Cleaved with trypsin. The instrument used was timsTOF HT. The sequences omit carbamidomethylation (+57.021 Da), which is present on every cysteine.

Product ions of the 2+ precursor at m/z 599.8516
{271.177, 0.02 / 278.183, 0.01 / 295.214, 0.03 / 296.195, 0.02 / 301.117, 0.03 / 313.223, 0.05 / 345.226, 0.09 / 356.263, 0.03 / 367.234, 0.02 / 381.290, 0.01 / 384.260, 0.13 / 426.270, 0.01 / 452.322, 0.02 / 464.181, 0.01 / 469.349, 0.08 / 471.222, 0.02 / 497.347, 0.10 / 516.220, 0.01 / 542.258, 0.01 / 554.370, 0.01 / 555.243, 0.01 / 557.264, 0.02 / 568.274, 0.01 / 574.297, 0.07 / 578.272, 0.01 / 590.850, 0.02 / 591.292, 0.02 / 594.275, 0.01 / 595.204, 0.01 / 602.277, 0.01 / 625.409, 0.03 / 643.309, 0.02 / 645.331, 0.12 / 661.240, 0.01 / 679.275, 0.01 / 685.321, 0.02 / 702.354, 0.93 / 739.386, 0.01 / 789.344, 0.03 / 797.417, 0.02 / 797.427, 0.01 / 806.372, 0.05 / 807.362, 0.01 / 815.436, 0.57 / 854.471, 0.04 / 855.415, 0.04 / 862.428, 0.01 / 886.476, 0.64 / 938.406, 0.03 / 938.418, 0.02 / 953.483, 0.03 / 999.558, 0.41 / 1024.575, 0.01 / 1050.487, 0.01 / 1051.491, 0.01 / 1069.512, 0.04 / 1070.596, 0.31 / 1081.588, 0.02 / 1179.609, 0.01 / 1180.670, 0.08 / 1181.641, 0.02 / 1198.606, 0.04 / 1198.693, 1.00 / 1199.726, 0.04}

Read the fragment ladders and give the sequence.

For the precursor at m/z 599.8516 in charge state 2+, the neutral mass is 1197.689 Da.

y series, reading in from the C-terminus, initial value water plus a proton (19.018):
y? 345.226: +326.208 = residues left unassigned
y? 574.297: +229.071 = a mass that would fit D + N
y? 645.331: +71.034 = A
y? 702.354: +57.023 = G
y? 815.436: +113.082 = L/I
y? 886.476: +71.040 = A
y? 999.558: +113.082 = L/I
y? 1070.596: +71.038 = A
The last y ion falls 128.10 short of MH+, which corresponds to K

b ladder, starting at 1.007 for a proton, read from the N-terminus:
b? 313.223: +312.216 = possibly R + R
b? 384.260: +71.037 = A
b? 497.347: +113.087 = L/I
b? 554.370: +57.023 = G
b? 625.409: +71.039 = A
b? 854.471: +229.062 = a mass that would fit D + N
b? 1024.575: +170.104 = a mass that would fit A + V, or G + L/I
Between the last b ion and the whole peptide (MH+ - H2O): 156.11 = R

Combined: KALALGA{229.062}{170.104}R. These steps give only the mass of each gap. L is written for L/I.

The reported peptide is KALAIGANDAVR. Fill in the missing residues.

229.062: ND, 229.070 by calculation
170.104: AV, 170.106 by calculation
The whole peptide comes to 1197.683 Da, against 1197.689 measured.

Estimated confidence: confident, 99%
Labelled peaks: 295.214 = b3-H2O, 296.195 = b3-NH3, 301.117 = internal-AND, 313.223 = b3, 345.226 = y3, 367.234 = b4-NH3, 384.260 = b4, 469.349 = a5, 497.347 = b5, 554.370 = b6, 557.264 = y5-NH3, 574.297 = y5, 590.850 = precursor-H2O²⁺, 625.409 = b7, 645.331 = y6, 685.321 = y7-NH3, 702.354 = y7, 797.427 = y8-H2O, 815.436 = y8, 854.471 = b9, 886.476 = y9, 999.558 = y10, 1024.575 = b11, 1070.596 = y11, 1198.693 = precursor
Likely interfering peptide: KDVDNAYMIK (2+), giving 643.309 = b6, 739.386 = y6, 806.372 = b7, 953.483 = y8, 1050.487 = b9